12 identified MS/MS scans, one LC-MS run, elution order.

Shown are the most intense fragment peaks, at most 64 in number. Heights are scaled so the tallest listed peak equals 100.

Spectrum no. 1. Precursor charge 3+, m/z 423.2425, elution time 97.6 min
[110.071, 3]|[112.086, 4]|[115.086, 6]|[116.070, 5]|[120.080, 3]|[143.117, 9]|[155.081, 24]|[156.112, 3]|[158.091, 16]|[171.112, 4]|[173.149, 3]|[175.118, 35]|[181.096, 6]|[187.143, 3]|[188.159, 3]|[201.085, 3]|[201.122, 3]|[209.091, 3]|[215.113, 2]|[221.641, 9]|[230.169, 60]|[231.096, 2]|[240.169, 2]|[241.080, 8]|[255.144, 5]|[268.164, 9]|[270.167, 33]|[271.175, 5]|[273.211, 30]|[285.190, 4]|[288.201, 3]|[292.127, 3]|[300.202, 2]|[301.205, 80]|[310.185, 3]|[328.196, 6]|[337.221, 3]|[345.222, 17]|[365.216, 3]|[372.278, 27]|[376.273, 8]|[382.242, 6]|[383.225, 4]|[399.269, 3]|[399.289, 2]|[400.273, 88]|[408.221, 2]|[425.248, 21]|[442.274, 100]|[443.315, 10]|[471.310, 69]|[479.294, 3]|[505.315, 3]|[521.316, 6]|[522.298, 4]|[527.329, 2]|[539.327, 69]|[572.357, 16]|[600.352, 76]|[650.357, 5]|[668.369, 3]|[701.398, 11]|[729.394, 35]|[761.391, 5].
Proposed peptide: (tmt)-AVAEEPPGLR, confident, 99%
Peak annotations: 175.12: y1 +R | 288.20: y2 +L | 345.22: y3 +G | 442.27: y4 +P | 221.64: y4(2+) | 539.33: y5 +P | 270.17: y5(2+) | 668.37: y6 +E | 301.21: b1 +(tmt)-A | 400.27: b2 +V | 471.31: b3 +A | 600.35: b4 +E | 729.39: b5 +E | 158.09: y1-NH3 | 271.18: y2-NH3 | 328.20: y3-NH3 | 425.25: y4-NH3 | 522.30: y5-NH3 | 650.36: y6-H2O | 273.21: a1 | 372.28: a2 | 443.32: a3 | 572.36: a4 | 701.40: a5 | 143.12: internal-VA-CO | 155.08: internal-PG | 171.11: internal-VA | 201.09: internal-AE | 268.16: internal-PGL | 365.22: internal-PPGL | 112.09: immonium R-NH3 | 230.17: intact tag

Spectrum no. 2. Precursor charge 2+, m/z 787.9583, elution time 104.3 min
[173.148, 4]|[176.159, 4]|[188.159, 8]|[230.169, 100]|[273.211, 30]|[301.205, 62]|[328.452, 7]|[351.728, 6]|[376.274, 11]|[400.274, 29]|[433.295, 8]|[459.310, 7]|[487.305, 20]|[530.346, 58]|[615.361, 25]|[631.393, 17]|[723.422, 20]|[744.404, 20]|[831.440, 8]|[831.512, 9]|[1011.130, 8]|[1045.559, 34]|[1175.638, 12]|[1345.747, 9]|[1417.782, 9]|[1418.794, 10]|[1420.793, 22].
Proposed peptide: (tmt)-AVSQESLTPGK(tmt), confident, 99%
Peak annotations: 376.27: y1 +K(tmt) | 433.30: y2 +G | 530.35: y3 +P | 631.39: y4 +T | 831.51: y6 +SL | 1175.64: y9 +SQE | 301.21: b1 +(tmt)-A | 400.27: b2 +V | 487.31: b3 +S | 615.36: b4 +Q | 744.40: b5 +E | 831.44: b6 +S | 1045.56: b8 +LT | 273.21: a1 | 459.31: a3 | 230.17: intact tag

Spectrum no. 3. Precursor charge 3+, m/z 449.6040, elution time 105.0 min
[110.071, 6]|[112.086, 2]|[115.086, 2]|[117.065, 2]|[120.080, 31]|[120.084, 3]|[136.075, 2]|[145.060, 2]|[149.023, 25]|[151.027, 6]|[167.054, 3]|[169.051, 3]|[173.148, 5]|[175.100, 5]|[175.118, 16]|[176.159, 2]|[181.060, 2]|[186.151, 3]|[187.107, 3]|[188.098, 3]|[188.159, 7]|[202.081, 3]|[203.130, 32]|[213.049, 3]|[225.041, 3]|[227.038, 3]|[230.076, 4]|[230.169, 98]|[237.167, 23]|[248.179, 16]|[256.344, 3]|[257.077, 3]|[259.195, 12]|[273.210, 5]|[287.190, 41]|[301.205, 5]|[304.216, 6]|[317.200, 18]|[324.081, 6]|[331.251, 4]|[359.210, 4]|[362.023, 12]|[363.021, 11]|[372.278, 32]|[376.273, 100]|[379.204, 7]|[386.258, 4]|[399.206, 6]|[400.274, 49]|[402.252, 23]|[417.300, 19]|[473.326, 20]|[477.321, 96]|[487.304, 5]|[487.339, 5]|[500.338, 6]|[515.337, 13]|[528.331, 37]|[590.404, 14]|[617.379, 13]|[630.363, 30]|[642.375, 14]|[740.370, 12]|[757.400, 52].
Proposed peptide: (tmt)-GIQNDLTK(tmt), confident, 99%
Peak annotations: 376.27: y1 +K(tmt) | 477.32: y2 +T | 590.40: y3 +L | 287.19: b1 +(tmt)-G | 400.27: b2 +I | 528.33: b3 +Q | 642.38: b4 +N | 757.40: b5 +D | 740.37: b5-NH3 | 259.20: a1 | 372.28: a2 | 500.34: a3 | 202.08: internal-ND-CO | 230.08: internal-ND | 230.17: intact tag

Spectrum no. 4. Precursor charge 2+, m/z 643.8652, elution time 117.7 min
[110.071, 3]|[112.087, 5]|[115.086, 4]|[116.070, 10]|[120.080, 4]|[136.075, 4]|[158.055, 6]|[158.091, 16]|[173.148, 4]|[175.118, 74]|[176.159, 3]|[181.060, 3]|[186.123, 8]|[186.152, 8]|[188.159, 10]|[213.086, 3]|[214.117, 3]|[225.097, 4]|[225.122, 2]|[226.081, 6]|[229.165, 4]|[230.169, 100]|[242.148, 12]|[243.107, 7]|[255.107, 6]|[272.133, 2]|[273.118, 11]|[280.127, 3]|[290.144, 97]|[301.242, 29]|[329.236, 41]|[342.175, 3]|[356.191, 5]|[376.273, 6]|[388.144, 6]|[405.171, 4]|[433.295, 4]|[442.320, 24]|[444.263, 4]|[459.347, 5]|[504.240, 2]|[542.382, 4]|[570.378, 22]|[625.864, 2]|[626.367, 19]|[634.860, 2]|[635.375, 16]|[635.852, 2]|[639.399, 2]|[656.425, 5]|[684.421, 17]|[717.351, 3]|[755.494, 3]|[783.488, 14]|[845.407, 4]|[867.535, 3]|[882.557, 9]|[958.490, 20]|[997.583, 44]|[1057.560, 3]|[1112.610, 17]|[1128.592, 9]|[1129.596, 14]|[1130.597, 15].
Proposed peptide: (tmt)-VLQNVVDDR, confident, 99%
Peak annotations: 175.12: y1 +R | 290.14: y2 +D | 405.17: y3 +D | 504.24: y4 +V | 717.35: y6 +NV | 845.41: y7 +Q | 958.49: y8 +L | 329.24: b1 +(tmt)-V | 442.32: b2 +L | 570.38: b3 +Q | 684.42: b4 +N | 783.49: b5 +V | 882.56: b6 +V | 997.58: b7 +D | 1112.61: b8 +D | 158.09: y1-NH3 | 272.13: y2-H2O | 273.12: y2-NH3 | 388.14: y3-NH3 | 301.24: a1 | 542.38: a3 | 656.43: a4 | 755.49: a5 | 634.86: precursor-H2O(2+) | 186.12: internal-NV-CO | 214.12: internal-NV | 242.15: internal-LQ | 243.11: internal-QN | 342.18: internal-QNV | 356.19: internal-LQN | 112.09: immonium R-NH3 | 230.17: intact tag

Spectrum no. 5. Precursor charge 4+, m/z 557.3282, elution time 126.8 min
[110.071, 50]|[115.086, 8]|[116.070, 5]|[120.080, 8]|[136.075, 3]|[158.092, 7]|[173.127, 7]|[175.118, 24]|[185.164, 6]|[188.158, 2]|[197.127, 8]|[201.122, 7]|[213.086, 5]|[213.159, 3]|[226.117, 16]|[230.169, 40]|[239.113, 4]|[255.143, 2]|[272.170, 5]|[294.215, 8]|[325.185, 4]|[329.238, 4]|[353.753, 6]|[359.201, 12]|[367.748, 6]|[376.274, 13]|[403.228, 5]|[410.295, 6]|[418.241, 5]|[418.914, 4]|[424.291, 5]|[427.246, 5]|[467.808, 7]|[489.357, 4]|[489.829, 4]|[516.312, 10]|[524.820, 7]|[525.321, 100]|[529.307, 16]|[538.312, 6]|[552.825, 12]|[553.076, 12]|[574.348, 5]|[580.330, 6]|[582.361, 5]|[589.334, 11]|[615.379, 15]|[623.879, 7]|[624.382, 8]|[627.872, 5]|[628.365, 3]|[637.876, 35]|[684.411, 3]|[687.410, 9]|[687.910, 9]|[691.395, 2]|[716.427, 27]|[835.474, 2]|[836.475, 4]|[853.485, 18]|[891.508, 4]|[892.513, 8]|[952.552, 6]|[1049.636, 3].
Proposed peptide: (tmt)-K(tmt)FLSDPQVHTVLVER, confident, 99%
Peak annotations: 175.12: y1 +R | 403.23: y3 +VE | 516.31: y4 +L | 615.38: y5 +V | 716.43: y6 +T | 853.49: y7 +H | 427.25: y7(2+) | 952.55: y8 +V | 589.33: y10(2+) +PQ | 294.22: b1(2+) +(tmt)-K(tmt) | 367.75: b2(2+) +F | 424.29: b3(2+) +L | 467.81: b4(2+) +S | 1049.64: b5 +D | 525.32: b5(2+) | 637.88: b7(2+) +PQ | 687.41: b8(2+) +V | 158.09: y1-NH3 | 835.47: y7-H2O | 418.24: y7-H2O(2+) | 580.33: y10-H2O(2+) | 552.83: precursor-H2O(4+) | 553.08: precursor-NH3(4+) | 173.13: internal-LS-CO | 185.16: internal-VL-CO | 201.12: internal-LS | 213.09: internal-DP | 213.16: internal-VL | 226.12: internal-PQ | 239.11: internal-HT | 325.19: internal-PQV | 110.07: immonium H | 120.08: immonium F | 230.17: intact tag | 687.91: b8(2+) M+1

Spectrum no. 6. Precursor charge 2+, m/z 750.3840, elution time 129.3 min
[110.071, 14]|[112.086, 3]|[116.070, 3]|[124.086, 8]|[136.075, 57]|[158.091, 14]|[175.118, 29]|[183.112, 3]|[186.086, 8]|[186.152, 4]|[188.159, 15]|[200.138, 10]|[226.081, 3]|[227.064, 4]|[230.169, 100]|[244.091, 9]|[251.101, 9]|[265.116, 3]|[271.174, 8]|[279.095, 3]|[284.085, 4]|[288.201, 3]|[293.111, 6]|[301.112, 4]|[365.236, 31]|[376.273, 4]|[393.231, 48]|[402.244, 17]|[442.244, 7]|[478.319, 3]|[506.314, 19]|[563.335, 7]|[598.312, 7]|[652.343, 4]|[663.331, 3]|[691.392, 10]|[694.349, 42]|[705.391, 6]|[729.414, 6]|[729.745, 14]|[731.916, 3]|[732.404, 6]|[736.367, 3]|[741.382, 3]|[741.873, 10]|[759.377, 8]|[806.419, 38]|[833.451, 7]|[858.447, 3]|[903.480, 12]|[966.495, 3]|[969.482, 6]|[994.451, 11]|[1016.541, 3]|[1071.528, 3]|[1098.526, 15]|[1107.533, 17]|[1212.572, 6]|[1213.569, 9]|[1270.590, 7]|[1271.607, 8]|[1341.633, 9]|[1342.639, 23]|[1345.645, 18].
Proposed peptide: (tmt)-YLGQDYENLR, confident, 99%
Peak annotations: 175.12: y1 +R | 288.20: y2 +L | 402.24: y3 +N | 694.35: y5 +YE | 994.45: y8 +GQD | 1107.53: y9 +L | 393.23: b1 +(tmt)-Y | 506.31: b2 +L | 563.34: b3 +G | 691.39: b4 +Q | 806.42: b5 +D | 969.48: b6 +Y | 1098.53: b7 +E | 1212.57: b8 +N | 158.09: y1-NH3 | 271.17: y2-NH3 | 365.24: a1 | 478.32: a2 | 741.38: precursor-H2O(2+) | 741.87: precursor-NH3(2+) | 186.09: internal-GQ | 244.09: internal-QD | 251.10: internal-DY-CO | 265.12: internal-YE-CO | 279.10: internal-DY | 293.11: internal-YE | 301.11: internal-GQD | 112.09: immonium R-NH3 | 136.08: immonium Y | 230.17: intact tag

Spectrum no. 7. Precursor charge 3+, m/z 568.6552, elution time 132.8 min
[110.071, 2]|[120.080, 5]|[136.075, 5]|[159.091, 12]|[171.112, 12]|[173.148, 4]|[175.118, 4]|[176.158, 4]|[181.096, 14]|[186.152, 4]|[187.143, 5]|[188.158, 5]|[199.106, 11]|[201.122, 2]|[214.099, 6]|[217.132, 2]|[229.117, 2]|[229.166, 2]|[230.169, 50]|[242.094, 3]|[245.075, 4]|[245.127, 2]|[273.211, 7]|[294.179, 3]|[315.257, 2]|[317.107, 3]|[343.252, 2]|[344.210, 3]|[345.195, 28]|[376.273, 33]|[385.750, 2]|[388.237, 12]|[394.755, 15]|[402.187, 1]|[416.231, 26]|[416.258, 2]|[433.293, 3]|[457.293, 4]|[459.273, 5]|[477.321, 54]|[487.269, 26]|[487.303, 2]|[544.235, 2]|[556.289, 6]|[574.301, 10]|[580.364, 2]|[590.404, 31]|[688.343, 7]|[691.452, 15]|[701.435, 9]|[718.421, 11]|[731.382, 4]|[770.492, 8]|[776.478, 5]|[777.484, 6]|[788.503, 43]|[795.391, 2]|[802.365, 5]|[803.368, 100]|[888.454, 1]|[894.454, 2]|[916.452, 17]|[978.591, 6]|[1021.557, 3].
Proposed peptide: (tmt)-DAASNDIPTLTK(tmt), confident, 99%
Peak annotations: 376.27: y1 +K(tmt) | 477.32: y2 +T | 590.40: y3 +L | 691.45: y4 +T | 788.50: y5 +P | 394.76: y5(2+) | 345.20: b1 +(tmt)-D | 416.23: b2 +A | 487.27: b3 +A | 574.30: b4 +S | 688.34: b5 +N | 803.37: b6 +D | 916.45: b7 +I | 770.49: y5-H2O | 385.75: y5-H2O(2+) | 556.29: b4-H2O | 388.24: a2 | 459.27: a3 | 888.45: a7 | 171.11: internal-PT-CO | 181.10: internal-PT-H2O | 199.11: internal-PT | 201.12: internal-DI-CO | 229.12: internal-DI | 317.11: internal-SND | 230.17: intact tag

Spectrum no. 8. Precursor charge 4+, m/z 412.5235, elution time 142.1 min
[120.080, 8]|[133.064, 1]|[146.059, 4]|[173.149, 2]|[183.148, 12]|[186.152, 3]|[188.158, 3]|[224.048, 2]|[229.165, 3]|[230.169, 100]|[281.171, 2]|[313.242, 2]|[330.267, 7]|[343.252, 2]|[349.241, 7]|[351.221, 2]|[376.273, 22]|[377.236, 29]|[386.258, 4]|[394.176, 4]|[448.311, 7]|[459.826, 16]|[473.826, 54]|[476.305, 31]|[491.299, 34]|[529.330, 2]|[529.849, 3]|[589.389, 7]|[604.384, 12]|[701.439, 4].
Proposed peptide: (tmt)-FVIK(tmt)PIDK(tmt), confident, 99%
Peak annotations: 376.27: y1 +K(tmt) | 491.30: y2 +D | 604.38: y3 +I | 701.44: y4 +P | 351.22: y4(2+) | 529.85: y5(2+) +K(tmt) | 377.24: b1 +(tmt)-F | 476.31: b2 +V | 589.39: b3 +I | 473.83: b4(2+) +K(tmt) | 349.24: a1 | 448.31: a2 | 120.08: immonium F | 230.17: intact tag

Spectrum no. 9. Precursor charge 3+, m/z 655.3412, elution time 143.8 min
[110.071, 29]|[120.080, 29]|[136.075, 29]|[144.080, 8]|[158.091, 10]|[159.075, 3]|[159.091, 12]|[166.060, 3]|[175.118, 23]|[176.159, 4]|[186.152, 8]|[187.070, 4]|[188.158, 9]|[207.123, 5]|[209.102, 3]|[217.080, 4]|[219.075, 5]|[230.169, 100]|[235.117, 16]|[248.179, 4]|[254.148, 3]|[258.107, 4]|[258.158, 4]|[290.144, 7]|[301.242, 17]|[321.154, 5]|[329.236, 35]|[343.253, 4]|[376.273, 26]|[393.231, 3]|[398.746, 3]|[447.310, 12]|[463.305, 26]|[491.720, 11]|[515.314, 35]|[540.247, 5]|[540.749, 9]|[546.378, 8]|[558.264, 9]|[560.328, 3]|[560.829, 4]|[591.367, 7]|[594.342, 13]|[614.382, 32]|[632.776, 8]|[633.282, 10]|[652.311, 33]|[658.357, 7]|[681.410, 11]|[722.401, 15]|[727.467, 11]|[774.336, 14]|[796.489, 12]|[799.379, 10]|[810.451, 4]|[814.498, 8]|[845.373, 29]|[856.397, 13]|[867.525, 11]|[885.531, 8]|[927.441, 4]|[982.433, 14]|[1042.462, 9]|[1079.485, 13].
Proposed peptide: (tmt)-VWVISAPHASEGYYR, confident, 99%
Peak annotations: 175.12: y1 +R | 558.26: y4 +GYY | 774.34: y6 +SE | 845.37: y7 +A | 982.43: y8 +H | 491.72: y8(2+) | 1079.49: y9 +P | 540.25: y9(2+) | 329.24: b1 +(tmt)-V | 515.31: b2 +W | 614.38: b3 +V | 727.47: b4 +I | 814.50: b5 +S | 885.53: b6 +A | 560.33: b8(2+) +PH | 158.09: y1-NH3 | 321.15: y2-NH3 | 796.49: b5-H2O | 867.53: b6-H2O | 301.24: a1 | 159.08: internal-SA | 187.07: internal-EG | 207.12: internal-PH-CO | 209.10: internal-HA | 217.08: internal-SE | 235.12: internal-PH | 110.07: immonium H | 136.08: immonium Y | 159.09: immonium W | 230.17: intact tag | 560.83: b8(2+) M+1

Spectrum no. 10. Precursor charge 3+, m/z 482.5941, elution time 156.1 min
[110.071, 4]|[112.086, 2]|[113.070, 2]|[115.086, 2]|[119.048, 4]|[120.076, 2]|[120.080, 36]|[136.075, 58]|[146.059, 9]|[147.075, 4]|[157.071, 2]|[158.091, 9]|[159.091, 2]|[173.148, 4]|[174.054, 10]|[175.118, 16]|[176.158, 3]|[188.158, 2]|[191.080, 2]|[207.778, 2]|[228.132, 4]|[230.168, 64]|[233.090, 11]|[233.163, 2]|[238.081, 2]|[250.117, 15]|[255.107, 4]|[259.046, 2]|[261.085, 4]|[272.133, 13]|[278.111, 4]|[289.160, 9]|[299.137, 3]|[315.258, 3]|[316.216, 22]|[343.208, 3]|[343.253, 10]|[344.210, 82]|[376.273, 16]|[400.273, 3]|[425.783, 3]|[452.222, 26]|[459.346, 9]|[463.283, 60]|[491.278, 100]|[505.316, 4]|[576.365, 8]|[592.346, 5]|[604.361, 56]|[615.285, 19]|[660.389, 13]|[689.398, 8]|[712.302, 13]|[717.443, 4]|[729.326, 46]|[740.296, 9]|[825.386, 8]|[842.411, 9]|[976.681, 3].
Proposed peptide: (tmt)-NFLINYYNR, confident, 99%
Peak annotations: 175.12: y1 +R | 289.16: y2 +N | 452.22: y3 +Y | 615.29: y4 +Y | 729.33: y5 +N | 842.41: y6 +I | 344.21: b1 +(tmt)-N | 491.28: b2 +F | 604.36: b3 +L | 717.44: b4 +I | 158.09: y1-NH3 | 272.13: y2-NH3 | 712.30: y5-NH3 | 825.39: y6-NH3 | 316.22: a1 | 463.28: a2 | 576.37: a3 | 228.13: internal-IN | 250.12: internal-NY-CO | 278.11: internal-NY | 112.09: immonium R-NH3 | 120.08: immonium F | 136.08: immonium Y | 230.17: intact tag

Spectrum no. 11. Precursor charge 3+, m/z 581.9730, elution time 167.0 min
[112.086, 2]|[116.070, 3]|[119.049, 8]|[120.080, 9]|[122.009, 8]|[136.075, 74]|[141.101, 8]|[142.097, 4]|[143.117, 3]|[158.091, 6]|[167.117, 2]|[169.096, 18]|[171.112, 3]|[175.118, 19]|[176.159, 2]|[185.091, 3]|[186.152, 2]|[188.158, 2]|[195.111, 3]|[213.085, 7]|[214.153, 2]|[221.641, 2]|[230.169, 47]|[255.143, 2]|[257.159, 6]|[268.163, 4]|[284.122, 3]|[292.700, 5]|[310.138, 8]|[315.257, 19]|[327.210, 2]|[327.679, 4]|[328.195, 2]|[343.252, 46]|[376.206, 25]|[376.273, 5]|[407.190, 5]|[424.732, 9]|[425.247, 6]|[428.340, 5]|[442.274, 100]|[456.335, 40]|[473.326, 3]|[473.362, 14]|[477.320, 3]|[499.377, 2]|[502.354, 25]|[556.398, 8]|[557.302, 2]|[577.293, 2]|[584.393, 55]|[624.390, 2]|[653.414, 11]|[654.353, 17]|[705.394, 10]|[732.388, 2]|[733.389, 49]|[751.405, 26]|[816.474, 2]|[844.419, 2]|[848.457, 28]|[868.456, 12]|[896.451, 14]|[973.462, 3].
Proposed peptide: (tmt)-LLQC(mmts)YPPPDPAVR, confident, 99%
Peak annotations: 175.12: y1 +R | 442.27: y4 +PAV | 221.64: y4(2+) | 557.30: y5 +D | 654.35: y6 +P | 327.68: y6(2+) | 751.41: y7 +P | 376.21: y7(2+) | 848.46: y8 +P | 424.73: y8(2+) | 343.25: b1 +(tmt)-L | 456.34: b2 +L | 584.39: b3 +Q | 733.39: b4 +C(mmts) | 896.45: b5 +Y | 158.09: y1-NH3 | 257.16: y2-NH3 | 327.21: y3-H2O | 328.20: y3-NH3 | 425.25: y4-NH3 | 315.26: a1 | 428.34: a2 | 556.40: a3 | 705.39: a4 | 868.46: a5 | 141.10: internal-PA-CO | 143.12: internal-AV-CO | 167.12: internal-PP-CO | 169.10: internal-PA | 171.11: internal-AV | 185.09: internal-PD-CO | 195.11: internal-PP | 213.09: internal-PD | 268.16: internal-PAV | 284.12: internal-DPA | 310.14: internal-PPD | 407.19: internal-PPPD | 577.29: internal-PPDPAV | 112.09: immonium R-NH3 | 136.08: immonium Y | 230.17: intact tag

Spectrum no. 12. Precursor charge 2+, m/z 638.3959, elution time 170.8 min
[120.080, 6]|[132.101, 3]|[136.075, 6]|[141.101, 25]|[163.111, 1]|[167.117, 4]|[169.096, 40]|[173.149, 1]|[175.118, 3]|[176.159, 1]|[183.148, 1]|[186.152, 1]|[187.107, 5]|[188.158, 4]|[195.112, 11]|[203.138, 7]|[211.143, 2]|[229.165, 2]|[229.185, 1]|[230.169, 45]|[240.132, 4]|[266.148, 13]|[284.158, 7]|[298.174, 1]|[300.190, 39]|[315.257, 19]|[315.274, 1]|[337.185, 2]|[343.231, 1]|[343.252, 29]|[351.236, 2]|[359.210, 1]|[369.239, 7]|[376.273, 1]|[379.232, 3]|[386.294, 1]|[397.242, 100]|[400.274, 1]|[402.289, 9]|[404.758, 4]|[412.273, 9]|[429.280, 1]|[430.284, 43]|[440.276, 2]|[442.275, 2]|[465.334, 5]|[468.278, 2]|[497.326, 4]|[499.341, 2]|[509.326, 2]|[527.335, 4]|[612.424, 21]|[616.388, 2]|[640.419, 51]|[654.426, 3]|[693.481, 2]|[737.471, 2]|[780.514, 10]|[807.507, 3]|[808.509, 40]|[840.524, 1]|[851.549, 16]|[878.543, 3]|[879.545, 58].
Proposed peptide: (tmt)-LSPLPAAPPAL, confident, 99%
Peak annotations: 132.10: y1 +L | 203.14: y2 +A | 300.19: y3 +P | 397.24: y4 +P | 468.28: y5 +A | 343.25: b1 +(tmt)-L | 430.28: b2 +S | 527.34: b3 +P | 640.42: b4 +L | 737.47: b5 +P | 808.51: b6 +A | 879.55: b7 +A | 379.23: y4-H2O | 412.27: b2-H2O | 509.33: b3-H2O | 315.26: a1 | 402.29: a2 | 499.34: a3 | 612.42: a4 | 780.51: a6 | 851.55: a7 | 141.10: internal-PA-CO | 167.12: internal-PP-CO | 169.10: internal-PA | 183.15: internal-PL-CO | 195.11: internal-PP | 211.14: internal-PL | 240.13: internal-PAA | 266.15: internal-APP | 298.17: internal-SPL | 337.19: internal-PAAP | 230.17: intact tag

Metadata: The study covers Mus musculus and Rattus norvegicus. Protease for the digest: trypsin. The data come from Q Exactive HF.